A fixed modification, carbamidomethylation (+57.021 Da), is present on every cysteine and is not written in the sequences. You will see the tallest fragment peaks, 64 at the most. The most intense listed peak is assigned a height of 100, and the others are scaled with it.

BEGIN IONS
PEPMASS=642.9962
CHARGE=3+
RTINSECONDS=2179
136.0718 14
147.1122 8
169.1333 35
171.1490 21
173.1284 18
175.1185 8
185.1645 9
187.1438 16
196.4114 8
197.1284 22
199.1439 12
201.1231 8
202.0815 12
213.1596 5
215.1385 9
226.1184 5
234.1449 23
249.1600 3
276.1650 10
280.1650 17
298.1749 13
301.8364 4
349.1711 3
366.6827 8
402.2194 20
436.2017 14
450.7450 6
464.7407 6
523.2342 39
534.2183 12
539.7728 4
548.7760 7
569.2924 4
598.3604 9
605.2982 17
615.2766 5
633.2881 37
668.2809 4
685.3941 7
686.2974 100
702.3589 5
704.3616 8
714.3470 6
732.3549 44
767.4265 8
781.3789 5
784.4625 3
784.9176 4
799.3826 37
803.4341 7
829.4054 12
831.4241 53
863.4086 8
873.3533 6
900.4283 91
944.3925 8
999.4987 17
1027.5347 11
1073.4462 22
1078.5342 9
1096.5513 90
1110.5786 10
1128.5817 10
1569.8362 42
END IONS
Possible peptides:
#1 VVKEM(+15.99)EVPVTIYSSDSK: 0.99
Modified residues: oxidation on M5
Elemental formula: C84H139N19O30S
Theoretical neutral mass: 1925.9656 Da
Error: +0.6 ppm
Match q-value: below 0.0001
Order not shown by the fragments: K3-E6
Marked peaks: 686.2974 y6, 900.4283 y8, 1096.5513 y10, 831.4241 b7, 732.3549 b6, 523.2342 y5, 799.3826 y7, 169.1333 int. VP-CO, 234.1449 y2, 197.1284 int. VP, 171.1490 a2, 173.1284 int. VT-CO, 280.1650 int. PVT-H2O, 999.4987 y9, 187.1438 int. TI-CO, 436.2017 y4, 298.1749 int. PVT, 534.2183 int. KEM(+15.99)E, 199.1439 b2, 1027.5347 b9, 1110.5786 b10-H2O, 1128.5817 b10, 1078.5342 y10-H2O, 215.1385 int. TI, 767.4265 b7-CH4SO, 201.1231 int. VT, 366.6827 b6²⁺, 704.3616 a6, 147.1122 y1, 803.4341 a7, 548.7760 y10²⁺, 714.3470 b6-H2O, 464.7407 b8²⁺, 781.3789 y7-H2O, 668.2809 y6-H2O, 539.7728 y10-H2O²⁺, 349.1711 y3

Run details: Biological source: Sordaria macrospora. Conditions of this sample: strain: R19027 (wild type); genotype: wild type; genome: PRJNA391581; material: mycelium; time: 7 days; medium: BMM liquid medium; method: trypsin digestion, pH 8. Proteolytic enzyme: trypsin.